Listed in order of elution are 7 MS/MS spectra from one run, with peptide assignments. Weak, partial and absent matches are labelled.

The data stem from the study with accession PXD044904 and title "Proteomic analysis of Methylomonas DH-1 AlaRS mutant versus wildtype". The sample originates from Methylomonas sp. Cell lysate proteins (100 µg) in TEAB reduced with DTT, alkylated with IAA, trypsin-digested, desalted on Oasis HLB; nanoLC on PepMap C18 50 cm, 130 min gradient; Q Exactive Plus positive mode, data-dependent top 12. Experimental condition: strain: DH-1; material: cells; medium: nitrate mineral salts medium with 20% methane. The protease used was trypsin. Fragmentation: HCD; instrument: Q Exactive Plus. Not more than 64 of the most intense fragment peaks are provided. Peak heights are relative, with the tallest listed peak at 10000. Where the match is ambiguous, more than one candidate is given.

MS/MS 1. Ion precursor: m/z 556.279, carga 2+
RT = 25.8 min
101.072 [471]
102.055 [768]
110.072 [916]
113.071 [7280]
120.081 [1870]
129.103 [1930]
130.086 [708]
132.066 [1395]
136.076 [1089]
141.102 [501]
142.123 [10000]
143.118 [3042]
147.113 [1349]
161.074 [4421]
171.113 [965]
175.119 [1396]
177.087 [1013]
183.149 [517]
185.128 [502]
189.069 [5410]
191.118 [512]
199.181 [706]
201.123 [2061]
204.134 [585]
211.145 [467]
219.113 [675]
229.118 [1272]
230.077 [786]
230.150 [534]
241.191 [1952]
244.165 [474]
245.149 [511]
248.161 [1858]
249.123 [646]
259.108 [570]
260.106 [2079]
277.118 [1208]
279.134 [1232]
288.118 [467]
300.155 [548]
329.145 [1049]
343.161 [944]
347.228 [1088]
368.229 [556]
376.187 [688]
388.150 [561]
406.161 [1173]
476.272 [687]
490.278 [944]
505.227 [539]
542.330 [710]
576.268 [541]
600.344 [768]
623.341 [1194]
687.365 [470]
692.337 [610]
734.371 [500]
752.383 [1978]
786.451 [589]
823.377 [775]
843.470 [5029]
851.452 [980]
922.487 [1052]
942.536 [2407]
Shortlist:
#1 GMAVEFEVTK picked at isotope +1: very high, 99%
Modified residues: none
Chemical formula: C49H79N11O16S
Share of listed intensity explained: 35%
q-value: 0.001
Matched peaks: Imm-E = 102.055 | Imm-F = 120.081 | y1-H2O = 129.103 | y1-NH3 = 130.086 | y1 = 147.113 | a2 = 161.074 | b2 = 189.069 | y2-H2O = 230.150 | y2 = 248.161 | b3 = 260.106 | internal-AVE = 300.155 | y3 = 347.228 | internal-VEF = 376.187 | internal-EFE-H2O = 388.150 | internal-EFE = 406.161 | y4 = 476.272 | internal-VEFE = 505.227 | y5 = 623.341 | y6-H2O = 734.371 | y6 = 752.383 | y7 = 851.452 | y8 = 922.487

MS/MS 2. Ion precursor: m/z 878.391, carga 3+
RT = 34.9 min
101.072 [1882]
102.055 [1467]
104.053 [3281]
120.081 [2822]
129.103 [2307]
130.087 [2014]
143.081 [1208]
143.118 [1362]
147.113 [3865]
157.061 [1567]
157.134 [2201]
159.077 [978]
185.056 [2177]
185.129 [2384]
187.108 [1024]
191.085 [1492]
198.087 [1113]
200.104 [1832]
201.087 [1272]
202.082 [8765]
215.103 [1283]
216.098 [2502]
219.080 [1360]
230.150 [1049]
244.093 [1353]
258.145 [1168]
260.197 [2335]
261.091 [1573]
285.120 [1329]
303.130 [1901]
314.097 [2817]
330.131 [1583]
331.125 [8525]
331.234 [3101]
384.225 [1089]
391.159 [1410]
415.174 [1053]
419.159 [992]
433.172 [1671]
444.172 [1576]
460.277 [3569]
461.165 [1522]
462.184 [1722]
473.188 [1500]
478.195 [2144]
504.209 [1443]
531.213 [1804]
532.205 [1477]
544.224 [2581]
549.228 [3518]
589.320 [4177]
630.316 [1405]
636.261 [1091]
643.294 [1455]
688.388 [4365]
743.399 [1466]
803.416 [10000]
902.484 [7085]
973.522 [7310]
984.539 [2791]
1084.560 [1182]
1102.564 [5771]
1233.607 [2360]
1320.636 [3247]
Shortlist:
#1 SNEFASTSDASSQSMEAVDVEEALK picked at isotope +1: very high, 99%
Modified residues: none
Chemical formula: C107H170N28O47S
Share of listed intensity explained: 81%
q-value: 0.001
Matched peaks: Imm-Q = 101.072 | Imm-E = 102.055 | Imm-M = 104.053 | Imm-F = 120.081 | y1-H2O = 129.103 | y1-NH3 = 130.087 | y1 = 147.113 | internal-AL-CO = 157.134 | internal-AS = 159.077 | b2-NH3 = 185.056 | internal-AL = 185.129 | internal-VD-CO = 187.108 | internal-SM-CO = 191.085 | internal-SQ-H2O = 198.087 | internal-EA = 201.087 | b2 = 202.082 | internal-VD = 215.103 | internal-SQ = 216.098 | internal-SM = 219.080 | internal-NE = 244.093 | y2 = 260.197 | internal-ME = 261.091 | a3 = 303.130 | b3-NH3 = 314.097 | internal-EEA = 330.131 | b3 = 331.125 | y3 = 331.234 | internal-NEF = 391.159 | internal-SMEA = 419.159 | y4 = 460.277 | b4-NH3 = 461.165 | internal-DVEE = 473.188 | b4 = 478.195 | b5-NH3 = 532.205 | b5 = 549.228 | y5 = 589.320 | b6 = 636.261 | y6 = 688.388 | y7 = 803.416 | y8 = 902.484 | y9 = 973.522 | y10-H2O = 1084.560 | y10 = 1102.564 | y11 = 1233.607 | y12 = 1320.636

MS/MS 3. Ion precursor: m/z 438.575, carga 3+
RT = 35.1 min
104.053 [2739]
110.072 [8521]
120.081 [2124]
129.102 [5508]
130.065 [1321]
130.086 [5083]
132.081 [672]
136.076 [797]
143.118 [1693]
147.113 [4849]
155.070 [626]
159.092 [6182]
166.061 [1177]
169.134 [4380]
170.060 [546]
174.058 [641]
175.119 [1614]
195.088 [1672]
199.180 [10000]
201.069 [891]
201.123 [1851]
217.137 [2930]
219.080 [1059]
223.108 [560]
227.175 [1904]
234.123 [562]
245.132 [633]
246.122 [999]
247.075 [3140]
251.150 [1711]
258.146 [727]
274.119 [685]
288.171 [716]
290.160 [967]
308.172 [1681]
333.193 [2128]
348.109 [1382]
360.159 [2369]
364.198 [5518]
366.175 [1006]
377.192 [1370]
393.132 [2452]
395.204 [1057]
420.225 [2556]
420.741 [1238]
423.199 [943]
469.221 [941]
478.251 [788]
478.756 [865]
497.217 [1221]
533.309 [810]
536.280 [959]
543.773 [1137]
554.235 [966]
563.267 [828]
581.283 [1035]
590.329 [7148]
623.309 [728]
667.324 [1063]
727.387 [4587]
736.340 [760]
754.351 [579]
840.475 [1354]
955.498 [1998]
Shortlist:
#1 LLMDIHGLSWK picked at isotope +1: very high, 99%
Modified residues: none
Chemical formula: C61H97N15O15S
Share of listed intensity explained: 75%
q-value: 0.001
Matched peaks: Imm-M = 104.053 | Imm-H = 110.072 | y1-H2O = 129.102 | y1-NH3 = 130.086 | y1 = 147.113 | Imm-W = 159.092 | internal-HG = 195.088 | a2 = 199.180 | internal-LS = 201.123 | internal-LM-CO = 217.137 | internal-MD-CO = 219.080 | b2 = 227.175 | internal-LM = 245.132 | internal-SW-CO = 246.122 | internal-MD = 247.075 | internal-IH = 251.150 | internal-GLS = 258.146 | internal-SW = 274.119 | internal-IHG = 308.172 | y2 = 333.193 | internal-LMD = 360.159 | y6++ = 364.198 | internal-DIH = 366.175 | internal-HGLS = 395.204 | y3 = 420.225 | y7++ = 420.741 | internal-DIHG = 423.199 | y8++ = 478.251 | y8++ isotope = 478.756 | internal-MDIH = 497.217 | y4 = 533.309 | y9++ = 543.773 | y5 = 590.329 | y6 = 727.387 | y7 = 840.475 | y8 = 955.498

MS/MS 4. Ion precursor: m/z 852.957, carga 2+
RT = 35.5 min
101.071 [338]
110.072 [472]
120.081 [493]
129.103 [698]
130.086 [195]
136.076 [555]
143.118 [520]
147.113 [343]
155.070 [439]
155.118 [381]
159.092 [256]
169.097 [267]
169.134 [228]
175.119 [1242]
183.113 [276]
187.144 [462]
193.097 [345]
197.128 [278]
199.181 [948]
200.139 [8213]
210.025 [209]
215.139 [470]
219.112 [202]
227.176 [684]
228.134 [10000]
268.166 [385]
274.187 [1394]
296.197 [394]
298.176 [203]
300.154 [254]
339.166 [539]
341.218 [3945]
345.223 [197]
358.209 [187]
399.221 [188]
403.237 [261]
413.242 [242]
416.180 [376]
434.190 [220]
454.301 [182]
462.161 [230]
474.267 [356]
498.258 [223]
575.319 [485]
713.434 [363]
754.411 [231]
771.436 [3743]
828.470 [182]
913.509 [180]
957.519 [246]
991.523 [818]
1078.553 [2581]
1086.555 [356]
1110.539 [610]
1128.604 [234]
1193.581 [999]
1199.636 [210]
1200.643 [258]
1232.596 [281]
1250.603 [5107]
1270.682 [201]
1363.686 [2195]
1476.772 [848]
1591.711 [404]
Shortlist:
#1 TLFAAIEEQNQIAVR picked at isotope +2: moderate, 70%
#2 other: very low, 30%
Matched peaks: Imm-Q = 101.071 | Imm-F = 120.081 | y1 = 175.119 | a2 = 187.144 | b2-H2O = 197.128 | b2 = 215.139 | y2 = 274.187 | y3 = 345.223 | y7 = 828.470 | y8 = 957.519 | y9 = 1086.555 | y10 = 1199.636 | y10 isotope = 1200.643 | y11 = 1270.682

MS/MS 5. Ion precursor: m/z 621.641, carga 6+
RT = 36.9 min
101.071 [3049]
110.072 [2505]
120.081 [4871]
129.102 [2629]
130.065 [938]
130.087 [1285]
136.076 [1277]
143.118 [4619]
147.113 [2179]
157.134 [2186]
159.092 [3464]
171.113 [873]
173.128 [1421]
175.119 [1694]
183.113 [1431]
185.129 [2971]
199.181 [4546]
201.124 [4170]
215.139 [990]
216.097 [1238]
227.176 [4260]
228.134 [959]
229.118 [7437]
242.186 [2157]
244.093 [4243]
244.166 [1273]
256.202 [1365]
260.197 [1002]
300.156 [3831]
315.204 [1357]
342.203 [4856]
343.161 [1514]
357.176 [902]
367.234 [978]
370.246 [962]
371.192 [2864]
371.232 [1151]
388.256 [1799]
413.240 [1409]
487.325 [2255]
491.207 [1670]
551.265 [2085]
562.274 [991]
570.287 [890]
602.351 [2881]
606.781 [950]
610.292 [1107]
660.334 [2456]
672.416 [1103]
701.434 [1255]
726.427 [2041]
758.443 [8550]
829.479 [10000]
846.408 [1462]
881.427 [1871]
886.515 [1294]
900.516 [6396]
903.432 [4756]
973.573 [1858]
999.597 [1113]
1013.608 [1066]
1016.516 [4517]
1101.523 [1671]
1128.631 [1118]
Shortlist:
#1 FTHHSSIAPTGTISLSLANNASN(+0.98)GIEPSFAHHYSR picked at isotope +2: very low, 25%
#2 FTHHSSIAPTGTISLSLANNASNGIEPSFAHHYSR picked at isotope +3: very low, 20%
#3 FTHHSSIAPTGTISLSLAN(+0.98)NASNGIEPSFAHHYSR picked at isotope +2: very low, 5%
#4 FTHHSSIAPTGTISLSLANN(+0.98)ASNGIEPSFAHHYSR picked at isotope +2: very low, 5%
#5 other: low, 45%
The 1 Da shift has two readings: isotope or deamidation.
Matched peaks, assuming the first: Imm-H = 110.072 | Imm-F = 120.081 | Imm-Y = 136.076 | y1 = 175.119 | y9++ = 551.265 | y4 = 562.274 | y10-H2O++ = 606.781 | b12-H2O++ = 610.292 | b8 = 881.427 | b20-H2O++ = 1016.516 | y9 = 1101.523

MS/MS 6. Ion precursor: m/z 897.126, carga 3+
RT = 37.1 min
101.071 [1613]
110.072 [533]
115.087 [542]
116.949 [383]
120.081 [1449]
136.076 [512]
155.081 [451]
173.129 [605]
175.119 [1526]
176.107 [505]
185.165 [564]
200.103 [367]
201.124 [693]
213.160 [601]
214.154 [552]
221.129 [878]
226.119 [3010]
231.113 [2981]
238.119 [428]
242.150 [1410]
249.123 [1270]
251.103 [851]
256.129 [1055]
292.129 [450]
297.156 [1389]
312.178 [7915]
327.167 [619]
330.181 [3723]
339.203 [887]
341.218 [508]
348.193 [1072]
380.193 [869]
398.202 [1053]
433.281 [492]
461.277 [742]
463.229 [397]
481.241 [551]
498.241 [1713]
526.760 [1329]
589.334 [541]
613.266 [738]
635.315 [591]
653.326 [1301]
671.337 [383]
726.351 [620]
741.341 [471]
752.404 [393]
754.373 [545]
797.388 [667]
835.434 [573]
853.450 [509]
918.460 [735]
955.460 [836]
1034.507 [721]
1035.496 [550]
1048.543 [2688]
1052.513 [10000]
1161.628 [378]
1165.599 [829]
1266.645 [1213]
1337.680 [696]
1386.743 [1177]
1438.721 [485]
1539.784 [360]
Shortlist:
#1 FTVLQYTPQATTATLPGTALDADHR picked at isotope +1: very high, 99%
Modified residues: none
Chemical formula: C119H186N32O39
Share of listed intensity explained: 83%
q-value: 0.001
Matched peaks: Imm-Q = 101.071 | Imm-H = 110.072 | Imm-F = 120.081 | Imm-Y = 136.076 | internal-PG = 155.081 | internal-TV-CO = 173.129 | y1 = 175.119 | internal-VL-CO = 185.165 | internal-QA = 200.103 | internal-TV = 201.124 | internal-VL = 213.160 | internal-LQ-CO = 214.154 | a2 = 221.129 | internal-PQ = 226.119 | b2-H2O = 231.113 | internal-PGT-H2O = 238.119 | internal-LQ = 242.150 | b2 = 249.123 | internal-PGT = 256.129 | internal-QY = 292.129 | internal-PQA = 297.156 | y2 = 312.178 | internal-TPQ = 327.167 | b3-H2O = 330.181 | internal-VLQ = 341.218 | b3 = 348.193 | internal-TPQA = 398.202 | a4 = 433.281 | b4 = 461.277 | y4 = 498.241 | y10++ = 526.760 | b5 = 589.334 | y5 = 613.266 | y6 = 726.351 | b6 = 752.404 | y7 = 797.388 | b7-H2O = 835.434 | b7 = 853.450 | y18++ = 918.460 | y9 = 955.460 | y10-H2O = 1034.507 | y10-NH3 = 1035.496 | y10 = 1052.513 | y11 = 1165.599 | y12 = 1266.645 | y13 = 1337.680 | y14 = 1438.721 | y15 = 1539.784

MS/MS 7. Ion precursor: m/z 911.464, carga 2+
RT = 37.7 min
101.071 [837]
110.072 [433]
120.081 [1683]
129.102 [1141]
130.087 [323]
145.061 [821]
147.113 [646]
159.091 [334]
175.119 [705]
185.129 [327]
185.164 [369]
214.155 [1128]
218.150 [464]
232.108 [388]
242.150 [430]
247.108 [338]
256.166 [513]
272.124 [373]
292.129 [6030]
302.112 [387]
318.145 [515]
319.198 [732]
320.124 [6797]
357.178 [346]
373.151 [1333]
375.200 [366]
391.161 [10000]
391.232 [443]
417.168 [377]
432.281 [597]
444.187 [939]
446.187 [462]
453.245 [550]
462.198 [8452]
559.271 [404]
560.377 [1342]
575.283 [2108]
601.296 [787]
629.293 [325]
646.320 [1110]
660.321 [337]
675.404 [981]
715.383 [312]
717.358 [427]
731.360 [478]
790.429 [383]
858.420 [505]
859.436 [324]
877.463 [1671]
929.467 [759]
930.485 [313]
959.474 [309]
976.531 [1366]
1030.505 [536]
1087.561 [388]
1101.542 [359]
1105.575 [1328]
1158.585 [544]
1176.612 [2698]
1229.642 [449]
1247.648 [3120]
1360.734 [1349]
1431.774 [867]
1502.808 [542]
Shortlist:
#1 (+57.02)-DFAALAAEVSDDKLTAK: moderate, 70%
#2 other: very low, 30%
Matched peaks: Imm-F = 120.081 | y1-H2O = 129.102 | y1-NH3 = 130.087 | a1 = 145.061 | y1 = 147.113 | internal-AL = 185.129 | y2 = 218.150 | internal-AAL = 256.166 | internal-AAE = 272.124 | a2 = 292.129 | b2-H2O = 302.112 | y3 = 319.198 | b2 = 320.124 | b3-H2O = 373.151 | b3 = 391.161 | y4 = 432.281 | b4-H2O = 444.187 | internal-SDDK = 446.187 | b4 = 462.198 | y5 = 560.377 | b5 = 575.283 | b6 = 646.320 | y6 = 675.404 | b7 = 717.358 | y7 = 790.429 | y8 = 877.463 | y9 = 976.531 | y10-H2O = 1087.561 | y10 = 1105.575 | y11 = 1176.612 | y12-H2O = 1229.642 | y12 = 1247.648 | y13 = 1360.734 | y14 = 1431.774 | y15 = 1502.808